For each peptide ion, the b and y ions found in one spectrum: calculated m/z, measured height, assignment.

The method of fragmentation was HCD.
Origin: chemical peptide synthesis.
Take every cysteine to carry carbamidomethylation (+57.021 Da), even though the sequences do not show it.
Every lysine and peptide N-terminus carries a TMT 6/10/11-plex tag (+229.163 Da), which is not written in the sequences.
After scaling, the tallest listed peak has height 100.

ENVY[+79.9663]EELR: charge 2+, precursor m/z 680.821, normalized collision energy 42
• (175.119 100) (y1)
• (288.203 100) (y2)
• (359.213 37) (b1)
• (417.246 21) (y3)
• (473.256 45) (b2)
• (546.288 7) (y4)
• (572.324 62) (b3)
• (789.318 9) (y5)
• (815.354 21) (b4)
• (888.386 6) (y6)
• (944.396 25) (b5)
• (1002.429 11) (y7)
• (1073.439 19) (b6)

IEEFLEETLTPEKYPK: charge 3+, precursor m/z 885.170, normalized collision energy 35
• (343.254 30) (b1)
• (376.276 29) (y1)
• (472.297 28) (b2)
• (473.328 100) (y2)
• (497.328 25) (y4++)
• (561.850 2) (y5++)
• (601.339 42) (b3)
• (610.376 77) (y6++)
• (636.392 26) (y3)
• (660.900 24) (y7++)
• (717.442 9) (y8++)
• (748.408 64) (b4)
• (767.966 9) (y9++)
• (832.487 10) (y10++)
• (861.492 51) (b5)
• (897.008 7) (y11++)
• (953.551 7) (y12++)
• (990.535 53) (b6)
• (993.650 10) (y4)
• (1009.559 13) (b13++)
• (1027.085 7) (y13++)
• (1091.090 9) (b14++)
• (1091.606 22) (y14++)
• (1119.577 39) (b7)
• (1122.692 7) (y5)
• (1156.127 6) (y15++)
• (1219.745 68) (y6)
• (1320.793 15) (y7)
• (1333.709 12) (b9)
• (1433.877 6) (y8)
• (1434.757 19) (b10)
• (1534.925 3) (y9)
• (1660.852 2) (b12)
• (1663.967 2) (y10)

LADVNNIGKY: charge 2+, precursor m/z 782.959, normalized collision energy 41
• (343.254 32) (b1)
• (414.291 18) (b2)
• (529.318 100) (b3)
• (539.339 13) (y2)
• (596.361 39) (y3)
• (628.387 17) (b4)
• (692.422 3) (b9++)
• (709.445 13) (y4)
• (742.430 27) (b5)
• (823.488 9) (y5)
• (856.473 44) (b6)
• (937.530 12) (y6)
• (969.557 9) (b7)
• (1026.578 8) (b8)
• (1036.599 10) (y7)
• (1151.626 5) (y8)
• (1222.663 7) (y9)

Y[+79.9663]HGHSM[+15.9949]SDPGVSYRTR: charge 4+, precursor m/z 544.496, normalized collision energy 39
• (175.119 6) (y1)
• (276.167 1) (y2)
• (305.633 4) (b2++)
• (334.144 1) (b3++)
• (341.685 1) (y5++)
• (402.673 7) (b4++)
• (419.730 1) (y7++)
• (446.189 3) (b5++)
• (468.257 100) (y8++)
• (473.200 4) (b1)
• (525.770 1) (y9++)
• (569.286 1) (y10++)
• (610.259 5) (b2)
• (620.736 4) (b8++)
• (667.280 7) (b3)
• (682.363 1) (y5)

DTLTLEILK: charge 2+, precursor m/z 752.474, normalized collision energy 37
• (345.197 40) (b1)
• (376.276 91) (y1)
• (446.245 37) (b2)
• (489.360 57) (y2)
• (559.329 36) (b3)
• (602.444 32) (y3)
• (660.377 41) (b4)
• (731.486 31) (y4)
• (773.461 26) (b5)
• (844.570 24) (y5)
• (902.503 100) (b6)
• (945.618 36) (y6)
• (1015.587 49) (b7)
• (1058.702 12) (y7)
• (1128.671 22) (b8)
• (1159.750 15) (y8)

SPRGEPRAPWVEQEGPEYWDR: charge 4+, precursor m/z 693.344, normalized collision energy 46
• (175.119 100) (y1)
• (285.682 8) (b3++)
• (290.146 10) (y2)
• (314.192 2) (b4++)
• (317.202 32) (b1)
• (337.196 12) (b7+++)
• (360.875 2) (b8+++)
• (378.714 31) (b5++)
• (393.226 4) (b9+++)
• (427.240 5) (b6++)
• (433.196 2) (y6++)
• (455.253 9) (b10+++)
• (476.225 18) (y3)
• (488.275 7) (b11+++)
• (505.291 10) (b7++)
• (531.290 16) (b12+++)
• (573.976 6) (b13+++)
• (589.336 5) (b9++)
• (616.990 4) (b14+++)
• (635.997 5) (b15+++)
• (639.289 34) (y4)
• (682.375 8) (b10++)
• (731.909 5) (b11++)
• (756.420 14) (b5)
• (768.331 15) (y5)
• (796.431 12) (b12++)
• (853.473 5) (b6)
• (860.460 2) (b13++)
• (865.384 12) (y6)
• (922.405 20) (y7)
• (953.492 4) (b15++)
• (1051.448 4) (y8)
• (1179.506 3) (y9)

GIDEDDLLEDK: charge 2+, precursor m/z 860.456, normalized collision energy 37
• (287.192 29) (b1)
• (376.276 100) (y1)
• (400.276 19) (b2)
• (491.303 27) (y2)
• (515.303 67) (b3)
• (620.345 20) (y3)
• (644.345 12) (b4)
• (733.429 16) (y4)
• (759.372 35) (b5)
• (846.513 28) (y5)
• (874.399 90) (b6)
• (961.540 17) (y6)
• (987.483 27) (b7)
• (1076.567 6) (y7)
• (1100.567 19) (b8)
• (1205.610 14) (y8)
• (1229.610 12) (b9)
• (1320.637 7) (y9)
• (1344.637 24) (b10)
• (1433.721 2) (y10)

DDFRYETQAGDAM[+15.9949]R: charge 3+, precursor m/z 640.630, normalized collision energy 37
• (175.119 28) (y1)
• (345.197 13) (b1)
• (382.200 13) (b4++)
• (393.191 15) (y3)
• (460.224 100) (b2)
• (463.732 2) (b5++)
• (528.253 12) (b6++)
• (565.240 3) (y5)
• (578.777 4) (b7++)
• (607.292 6) (b3)
• (636.277 6) (y6)
• (642.807 10) (b8++)
• (678.325 5) (b9++)
• (706.836 5) (b10++)
• (730.833 10) (y12++)
• (764.336 62) (y7)
• (799.868 11) (b12++)
• (865.383 2) (y8)
• (873.386 2) (b13++)

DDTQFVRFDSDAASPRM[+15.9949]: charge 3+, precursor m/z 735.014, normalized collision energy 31
• (166.053 23) (y1)
• (345.197 8) (b1)
• (419.207 8) (y3)
• (460.224 31) (b2)
• (546.288 15) (b7++)
• (648.313 31) (y6)
• (677.335 69) (b9++)
• (689.330 23) (b4)
• (778.365 100) (b11++)
• (813.883 8) (b12++)
• (836.399 15) (b5)
• (849.402 15) (b13++)
• (850.372 23) (y8)
• (872.410 8) (y15++)
• (892.918 23) (b14++)

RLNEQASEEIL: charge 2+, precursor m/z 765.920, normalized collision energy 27
• (132.102 2) (y1)
• (245.186 7) (y2)
• (374.229 1) (y3)
• (386.271 1) (b1)
• (435.753 2) (b5++)
• (471.272 2) (b6++)
• (514.788 3) (b7++)
• (579.309 13) (b8++)
• (643.831 99) (b9++)
• (700.373 100) (b10++)
• (742.441 3) (b4)
• (870.500 2) (b5)
• (941.537 3) (b6)
• (1028.569 1) (b7)
• (1157.611 3) (b8)
• (1286.654 8) (b9)

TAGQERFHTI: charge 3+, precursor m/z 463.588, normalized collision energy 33
• (132.102 15) (y1)
• (233.150 22) (y2)
• (331.218 6) (b1)
• (370.208 1) (y3)
• (402.255 9) (b2)
• (436.743 31) (b6++)
• (459.276 10) (b3)
• (510.277 32) (b7++)
• (578.807 100) (b8++)
• (587.335 6) (b4)
• (629.331 10) (b9++)
• (716.378 3) (b5)
• (802.421 1) (y6)
• (987.501 2) (y8)
• (1019.547 2) (b7)
• (1058.538 1) (y9)

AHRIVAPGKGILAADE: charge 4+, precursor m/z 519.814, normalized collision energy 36
• (148.060 33) (y1)
• (263.087 36) (y2)
• (297.687 2) (b3++)
• (301.207 1) (b1)
• (334.124 4) (y3)
• (344.549 2) (b8+++)
• (354.229 1) (b4++)
• (403.764 2) (b5++)
• (405.162 3) (y4)
• (439.282 7) (b6++)
• (463.635 7) (b9+++)
• (482.642 49) (b10+++)
• (518.246 1) (y5)
• (520.336 100) (b11+++)
• (558.031 100) (b12+++)
• (581.710 100) (b13+++)
• (605.389 37) (b14+++)
• (643.731 64) (b15+++)
• (723.459 2) (b10++)
• (780.001 4) (b11++)
• (836.543 2) (b12++)
• (872.062 2) (b13++)
• (877.557 1) (b6)
• (888.520 1) (y15++)